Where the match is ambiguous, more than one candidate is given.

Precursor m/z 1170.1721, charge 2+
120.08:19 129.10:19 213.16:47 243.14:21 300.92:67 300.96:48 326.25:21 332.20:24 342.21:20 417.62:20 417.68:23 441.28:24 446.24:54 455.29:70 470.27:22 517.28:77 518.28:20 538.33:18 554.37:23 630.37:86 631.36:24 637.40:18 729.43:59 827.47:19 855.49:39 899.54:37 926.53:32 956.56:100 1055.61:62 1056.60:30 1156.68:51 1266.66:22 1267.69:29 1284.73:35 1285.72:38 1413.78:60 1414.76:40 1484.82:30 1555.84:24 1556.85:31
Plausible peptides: {"VIIEVTEAAEQTVGGIVLANNAK": "probable"}
Modifications: none
Molecular formula: C102H175N27O35
Error: +23.6 ppm
Matched intensity: 69%
Bond coverage: 16 of 22
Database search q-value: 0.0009
Observed mass: 2338.330 Da
Residues the ladder does not order: V1-I2, T6-E7, T12-V13, G15-I16, N21-K23
Labelled peaks:
120.08 19 unassigned
129.10 19 y1-H2O
213.16 47 b2
243.14 21 int IE
300.92 67 unassigned
300.96 48 unassigned
326.25 21 b3
332.20 24 y3
342.21 20 int IEV
417.62 20 unassigned
417.68 23 unassigned
441.28 24 unassigned
446.24 54 y4
455.29 70 b4
470.27 22 unassigned
517.28 77 y5
518.28 20 unassigned
538.33 18 unassigned
554.37 23 b5
630.37 86 y6
631.36 24 unassigned
637.40 18 b6-H2O
729.43 59 y7
827.47 19 unassigned
855.49 39 b8
899.54 37 y9
926.53 32 b9
956.56 100 y10
1055.61 62 unassigned
1056.60 30 unassigned
1156.68 51 y12
1266.66 22 b12-H2O
1267.69 29 y13-NH3
1284.73 35 y13
1285.72 38 unassigned
1413.78 60 y14
1414.76 40 unassigned
1484.82 30 y15
1555.84 24 y16
1556.85 31 y16 isotope

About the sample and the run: Recorded for this sample: material: bacterial cells; medium: meat simulation medium; time: exponential growth phase. The peptides come from proteins digested with trypsin. Precursors were fragmented using HCD; instrument: Q Exactive HF-X.